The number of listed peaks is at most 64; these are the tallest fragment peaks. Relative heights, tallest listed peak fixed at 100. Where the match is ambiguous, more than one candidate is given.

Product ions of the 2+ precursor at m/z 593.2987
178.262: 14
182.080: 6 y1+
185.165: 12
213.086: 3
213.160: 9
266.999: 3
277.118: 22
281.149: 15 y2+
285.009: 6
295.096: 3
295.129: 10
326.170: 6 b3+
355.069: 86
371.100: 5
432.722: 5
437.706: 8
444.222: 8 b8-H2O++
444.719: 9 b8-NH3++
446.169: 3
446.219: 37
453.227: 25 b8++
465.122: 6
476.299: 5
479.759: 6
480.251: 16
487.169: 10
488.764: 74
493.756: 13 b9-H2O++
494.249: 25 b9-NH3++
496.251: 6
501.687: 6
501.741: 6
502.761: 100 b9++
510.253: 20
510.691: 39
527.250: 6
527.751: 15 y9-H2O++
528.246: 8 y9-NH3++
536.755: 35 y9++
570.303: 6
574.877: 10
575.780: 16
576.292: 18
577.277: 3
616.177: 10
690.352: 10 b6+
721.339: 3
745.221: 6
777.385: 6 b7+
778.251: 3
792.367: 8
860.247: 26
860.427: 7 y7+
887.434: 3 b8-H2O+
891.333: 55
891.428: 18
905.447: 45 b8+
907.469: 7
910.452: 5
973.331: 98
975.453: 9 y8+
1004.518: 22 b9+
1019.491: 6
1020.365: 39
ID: LPDLNHSQVY (0.99)
Calculated monoisotopic mass: 1184.5826 Da | Mass error: +0.2 ppm | Explained intensity: 33% | Backbone bonds with an ion: 7 of 9 | Source protein: Regulator of nonsense transcripts 1 (UPF1, Q92900) | Residues: 479-488 | Species: Homo sapiens | Residues the ladder does not order: L4-H6

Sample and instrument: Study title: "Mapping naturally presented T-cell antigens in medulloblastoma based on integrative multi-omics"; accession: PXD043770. The sample was sourced from Homo sapiens. Sample details: material: brain tumor tissue; clinical group: medulloblastoma; extract: HLA class I immunoprecipitation (W6/32). Peptides analyzed as is, no protease digest. Fragmentation: CID; instrument: Orbitrap Fusion Lumos.